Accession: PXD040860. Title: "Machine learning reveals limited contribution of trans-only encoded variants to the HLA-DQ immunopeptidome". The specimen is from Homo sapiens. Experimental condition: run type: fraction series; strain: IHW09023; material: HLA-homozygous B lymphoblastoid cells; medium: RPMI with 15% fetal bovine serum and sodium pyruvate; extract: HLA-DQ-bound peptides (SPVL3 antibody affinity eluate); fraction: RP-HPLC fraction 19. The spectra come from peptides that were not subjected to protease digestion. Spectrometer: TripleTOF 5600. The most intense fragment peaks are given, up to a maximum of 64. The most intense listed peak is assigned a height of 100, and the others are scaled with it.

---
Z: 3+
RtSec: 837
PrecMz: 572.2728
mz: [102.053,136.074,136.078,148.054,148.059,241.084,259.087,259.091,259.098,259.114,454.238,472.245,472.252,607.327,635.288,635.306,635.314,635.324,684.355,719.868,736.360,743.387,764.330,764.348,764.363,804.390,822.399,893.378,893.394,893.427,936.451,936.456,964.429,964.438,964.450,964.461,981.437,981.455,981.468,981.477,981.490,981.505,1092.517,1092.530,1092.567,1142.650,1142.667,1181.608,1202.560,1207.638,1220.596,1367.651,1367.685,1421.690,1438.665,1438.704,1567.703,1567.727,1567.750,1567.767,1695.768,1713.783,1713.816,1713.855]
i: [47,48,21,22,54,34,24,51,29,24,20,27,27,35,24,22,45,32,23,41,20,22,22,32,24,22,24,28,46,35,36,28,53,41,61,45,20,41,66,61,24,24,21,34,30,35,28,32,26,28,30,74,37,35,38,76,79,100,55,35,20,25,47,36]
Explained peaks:
y(1)+ 148.059
y(7)+ 822.399
b(4)+ 472.252
b(5)+ 635.314
b(6)+ 764.363
b(7)+ 893.394
b(8)+ 964.438
b(9)+ 1092.530
b(10)+ 1220.596
b(11)+ 1367.651
b(11)++ 684.355
b(12)+ 1438.704
b(12)++ 719.868
b(13)+ 1567.750
y(2)-H2O+ 259.091
y(7)-H2O+ 804.390
b(4)-H2O+ 454.238
b(10)-H2O+ 1202.560
b(12)-NH3+ 1421.690
a(5)+ 607.327
a(6)+ 736.360
a(8)+ 936.451
imm. E 102.053
imm. Y 136.074
Putative peptide: RDVTYEEAKQFAEE [99%]
PTMs: none | Chemical formula: C74H111N19O28 | Calculated monoisotopic mass: 1713.7846 Da | Explained intensity: 40% | Bonds covered: 10 of 13 | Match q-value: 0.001 | Source protein: Ras-related protein Rab-14 (RAB14, P61106) | Taxon: Homo sapiens | Residues the ladder does not order: R1-T4